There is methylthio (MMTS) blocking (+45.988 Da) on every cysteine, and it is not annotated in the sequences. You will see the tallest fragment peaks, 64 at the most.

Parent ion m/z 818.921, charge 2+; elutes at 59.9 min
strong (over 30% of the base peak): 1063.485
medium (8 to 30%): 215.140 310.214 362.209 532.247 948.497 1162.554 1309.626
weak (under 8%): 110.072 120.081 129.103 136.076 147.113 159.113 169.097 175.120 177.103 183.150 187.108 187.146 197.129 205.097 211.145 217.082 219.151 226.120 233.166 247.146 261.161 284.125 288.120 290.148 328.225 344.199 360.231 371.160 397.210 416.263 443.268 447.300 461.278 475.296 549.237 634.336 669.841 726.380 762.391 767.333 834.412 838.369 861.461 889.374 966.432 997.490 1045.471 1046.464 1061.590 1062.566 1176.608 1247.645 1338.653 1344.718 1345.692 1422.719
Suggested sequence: ITIFVPQASFNEDR
Certainty: 99%
Mods: none
Chemical formula: C74H113N19O23
Monoisotopic mass: 1635.8257 Da
Bonds covered: 9 of 13
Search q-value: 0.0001
From protein: FAS1 domain-containing protein YLR001C (YLR001C, Q07895)
Peak assignments:
- 120.08: immonium F
- 175.12: y1
- 187.15: a2
- 197.13: b2-H2O
- 215.14: b2
- 219.15: int(FV-CO)
- 226.12: int(PQ)
- 233.17: int(IF-CO)
- 247.15: int(FV)
- 261.16: int(IF)
- 290.15: y2
- 310.21: b3-H2O
- 328.23: b3
- 344.20: int(FVP)
- 360.23: int(IFV)
- 362.21: int(TIF)
- 447.30: a4
- 461.28: int(TIFV)
- 475.30: b4
- 532.25: y9++
- 767.33: y6
- 838.37: y7
- 966.43: y8
- 1045.47: y9-H2O
- 1046.46: y9-NH3
- 1063.49: y9
- 1162.55: y10
- 1309.63: y11
- 1422.72: y12

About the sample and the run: The analysed material came from Saccharomyces cerevisiae. Conditions of this sample: material: mitochondria; method: Orbitrap Exploris 480, DDA positive mode. The sample was digested using trypsin.